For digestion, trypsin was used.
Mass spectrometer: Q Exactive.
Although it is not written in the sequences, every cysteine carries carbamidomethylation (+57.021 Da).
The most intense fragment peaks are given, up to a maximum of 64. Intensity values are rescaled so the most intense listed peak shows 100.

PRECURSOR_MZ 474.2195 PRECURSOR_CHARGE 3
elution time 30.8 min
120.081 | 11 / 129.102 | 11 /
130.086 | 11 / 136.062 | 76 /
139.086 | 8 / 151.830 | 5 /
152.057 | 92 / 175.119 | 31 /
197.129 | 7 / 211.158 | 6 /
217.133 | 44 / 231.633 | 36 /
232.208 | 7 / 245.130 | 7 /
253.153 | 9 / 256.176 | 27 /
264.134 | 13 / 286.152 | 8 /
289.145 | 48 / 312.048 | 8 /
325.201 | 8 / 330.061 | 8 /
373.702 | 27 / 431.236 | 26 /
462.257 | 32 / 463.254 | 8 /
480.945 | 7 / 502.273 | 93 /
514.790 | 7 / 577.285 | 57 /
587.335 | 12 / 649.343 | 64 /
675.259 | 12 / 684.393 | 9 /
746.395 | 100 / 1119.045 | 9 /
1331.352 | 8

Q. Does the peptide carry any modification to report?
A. Yes, modified as follows: phosphorylation on S3.

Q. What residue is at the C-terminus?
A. The residue is arginine (R).

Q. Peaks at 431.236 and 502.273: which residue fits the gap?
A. A gap of 71.037 fits alanine (A), residue mass 71.037.

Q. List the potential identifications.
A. RVS(+79.97)HDPFAQQR, 99%

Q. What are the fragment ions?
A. 175.12 is y1 +R, 431.24 is y3 +QQ, 502.27 is y4 +A, 649.34 is y5 +F, 746.40 is y6 +P, 373.70 is y6++, 256.18 is b2 +RV, 675.26 is b5 +S(+79.97)HD, 286.15 is y2-NH3, 120.08 is b2-NH3++, 325.20 is b3-H3PO4, 462.26 is b4-H3PO4, 231.63 is b4-H3PO4++, 577.29 is b5-H3PO4, 289.15 is b5-H3PO4++, 217.13 is internal PF-CO, 245.13 is internal PF